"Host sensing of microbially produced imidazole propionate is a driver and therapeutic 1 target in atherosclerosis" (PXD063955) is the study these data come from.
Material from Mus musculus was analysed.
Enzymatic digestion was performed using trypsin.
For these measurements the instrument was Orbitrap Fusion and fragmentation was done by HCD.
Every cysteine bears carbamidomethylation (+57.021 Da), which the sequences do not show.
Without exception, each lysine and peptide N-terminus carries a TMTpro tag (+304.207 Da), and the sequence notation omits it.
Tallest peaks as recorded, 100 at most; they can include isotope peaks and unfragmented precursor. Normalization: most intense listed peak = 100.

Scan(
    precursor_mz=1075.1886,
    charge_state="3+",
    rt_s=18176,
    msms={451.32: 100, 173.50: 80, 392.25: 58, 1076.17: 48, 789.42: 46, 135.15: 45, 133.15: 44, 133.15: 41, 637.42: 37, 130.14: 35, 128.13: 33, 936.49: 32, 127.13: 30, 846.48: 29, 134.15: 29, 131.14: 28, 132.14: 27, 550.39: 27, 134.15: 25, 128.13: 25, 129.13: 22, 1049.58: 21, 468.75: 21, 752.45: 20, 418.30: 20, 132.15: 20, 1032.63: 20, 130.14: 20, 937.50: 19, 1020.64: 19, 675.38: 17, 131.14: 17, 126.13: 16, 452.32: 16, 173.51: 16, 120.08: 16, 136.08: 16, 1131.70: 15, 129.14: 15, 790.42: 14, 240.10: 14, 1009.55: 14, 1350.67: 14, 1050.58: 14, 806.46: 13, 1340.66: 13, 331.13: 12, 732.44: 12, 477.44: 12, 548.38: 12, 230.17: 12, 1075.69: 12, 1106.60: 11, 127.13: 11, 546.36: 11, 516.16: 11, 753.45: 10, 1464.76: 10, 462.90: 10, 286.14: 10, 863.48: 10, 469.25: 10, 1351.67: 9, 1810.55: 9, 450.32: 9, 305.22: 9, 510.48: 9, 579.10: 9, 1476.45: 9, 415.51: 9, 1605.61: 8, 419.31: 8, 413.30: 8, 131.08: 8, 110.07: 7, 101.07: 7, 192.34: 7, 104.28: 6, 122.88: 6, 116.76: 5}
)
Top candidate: SPWNFLGDELYEQSDEEQDSVK
How sure: near certain
Runners-up: none
Intensity explained: 67%
From protein: Putative lipid scramblase CLPTM1 (Clptm1, Q8VBZ3)
Residues: 325-346
Order taken from the database: P2-W3, D8-E9, L10-Q13, S14-E16, E17-Q18
Peak labels: [(451.32, "y1"), (392.25, "b1"), (789.42, "b4"), (135.15, "reporter ion"), (133.15, "reporter ion"), (133.15, "reporter ion"), (637.42, "y3"), (130.14, "reporter ion"), (128.13, "reporter ion"), (936.49, "b5"), (127.13, "reporter ion"), (134.15, "reporter ion"), (131.14, "reporter ion"), (132.14, "reporter ion"), (550.39, "y2"), (134.15, "reporter ion"), (128.13, "reporter ion"), (129.13, "reporter ion"), (1049.58, "b6"), (752.45, "y4"), (132.15, "reporter ion"), (130.14, "reporter ion"), (937.50, "b5+i"), (675.38, "b3"), (131.14, "reporter ion"), (126.13, "reporter ion"), (452.32, "y1+i"), (120.08, "immonium F"), (136.08, "immonium Y"), (129.14, "reporter ion"), (790.42, "b4+i"), (1009.55, "y6"), (1350.67, "b9"), (1050.58, "b6+i"), (1340.66, "y9"), (331.13, "internal QSD"), (1106.60, "b7"), (127.13, "reporter ion"), (753.45, "y4+i"), (286.14, "internal LGD"), (863.48, "y5-17"), (1351.67, "b9+i"), (305.22, "intact tag"), (101.07, "immonium Q")]
Looks chimeric with: ITSEALLVTQQLVK [z=2] - b5 806.46, y6 1020.64, b7 1032.63, b8 1131.70